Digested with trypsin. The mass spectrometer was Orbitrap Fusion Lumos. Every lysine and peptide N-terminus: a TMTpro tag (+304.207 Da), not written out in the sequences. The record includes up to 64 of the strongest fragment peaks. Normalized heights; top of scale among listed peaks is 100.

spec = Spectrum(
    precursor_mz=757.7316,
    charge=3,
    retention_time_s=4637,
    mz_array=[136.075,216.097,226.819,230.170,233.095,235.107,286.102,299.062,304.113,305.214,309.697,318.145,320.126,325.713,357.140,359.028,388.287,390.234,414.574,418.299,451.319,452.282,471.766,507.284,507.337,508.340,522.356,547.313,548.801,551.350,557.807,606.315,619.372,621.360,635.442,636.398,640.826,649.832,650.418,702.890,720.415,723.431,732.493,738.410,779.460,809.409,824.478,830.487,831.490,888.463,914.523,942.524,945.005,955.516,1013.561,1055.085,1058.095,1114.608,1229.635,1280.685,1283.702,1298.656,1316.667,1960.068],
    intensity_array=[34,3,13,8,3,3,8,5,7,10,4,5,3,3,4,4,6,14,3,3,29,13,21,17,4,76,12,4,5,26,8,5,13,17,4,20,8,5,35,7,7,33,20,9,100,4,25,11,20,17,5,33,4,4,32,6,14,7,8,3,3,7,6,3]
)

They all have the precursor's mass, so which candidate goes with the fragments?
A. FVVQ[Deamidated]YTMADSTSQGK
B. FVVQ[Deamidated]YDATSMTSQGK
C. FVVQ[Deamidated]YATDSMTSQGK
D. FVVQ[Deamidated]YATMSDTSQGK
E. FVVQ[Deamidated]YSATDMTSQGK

(C)
b and y ions matched: 10 for A, 13 for B, 15 for C, 12 for D and 12 for E.

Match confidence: confident, 99%
Interpreted peaks: 779.460: b4, 508.340: y2, 650.418: b3, 136.075: Imm-Y, 942.524: b5, 723.431: y4, 1013.561: b6, 451.319: y1, 551.350: b2, 824.478: y5, 636.398: y3, 619.372: y3-NH3, 452.282: b1, 305.214: whole tag, 1229.635: b8, 286.102: internal TDS-H2O, 1114.608: b7, 1298.656: b9-H2O, 304.113: internal TDS, 1316.667: b9, 914.523: a5, 955.516: y6, 320.126: internal SMT, 235.107: internal YA, 233.095: internal MT, 216.097: internal SQ